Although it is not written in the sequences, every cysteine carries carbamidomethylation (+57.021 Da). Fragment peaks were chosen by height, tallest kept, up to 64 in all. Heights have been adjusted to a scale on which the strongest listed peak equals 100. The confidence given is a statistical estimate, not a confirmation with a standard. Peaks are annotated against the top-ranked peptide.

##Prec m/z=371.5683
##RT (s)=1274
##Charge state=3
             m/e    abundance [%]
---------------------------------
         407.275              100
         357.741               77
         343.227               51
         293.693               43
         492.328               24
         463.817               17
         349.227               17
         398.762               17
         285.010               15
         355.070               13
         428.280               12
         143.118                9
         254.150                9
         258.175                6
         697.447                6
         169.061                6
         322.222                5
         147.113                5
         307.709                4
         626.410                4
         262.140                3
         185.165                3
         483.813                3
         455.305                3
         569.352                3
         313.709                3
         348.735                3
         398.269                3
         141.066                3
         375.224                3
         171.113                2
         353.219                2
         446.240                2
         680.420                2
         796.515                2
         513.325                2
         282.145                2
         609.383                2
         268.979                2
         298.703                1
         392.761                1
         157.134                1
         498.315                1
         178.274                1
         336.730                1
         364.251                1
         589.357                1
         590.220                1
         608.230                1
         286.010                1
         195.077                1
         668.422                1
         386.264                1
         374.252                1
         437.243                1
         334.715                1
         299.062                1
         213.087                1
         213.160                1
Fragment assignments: int. GI-CO 143.12, y1 147.11, b2-H2O 169.06, int. GI 171.11, int. IV-CO 185.17, int. IV 213.16, b3-H2O 282.15, y5-NH3++ 313.71, y5++ 322.22, y6-NH3++ 349.23, y6++ 357.74, y3 374.25, y7-NH3++ 398.76, y7++ 407.28, y8-NH3++ 455.31, y8++ 463.82, y9-NH3++ 483.81, y9++ 492.33, y4-NH3 513.33, y5-NH3 626.41, y6-NH3 697.45, y7-NH3 796.52
Top hit: EGIVALRRAK [secure, 99%]
PTMs: none
Calculated monoisotopic mass: 1111.6826 Da
Error: +0.4 ppm
Bond coverage: 7 of 9
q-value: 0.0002
Measured neutral mass: 1111.683 Da
Order taken from the database: L6-R7, R8-A9

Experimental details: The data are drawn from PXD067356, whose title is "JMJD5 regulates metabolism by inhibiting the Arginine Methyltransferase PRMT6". The study covers Homo sapiens and Mus musculus. Digestion enzyme: trypsin. Which instrument and fragmentation? Orbitrap Fusion Lumos and HCD.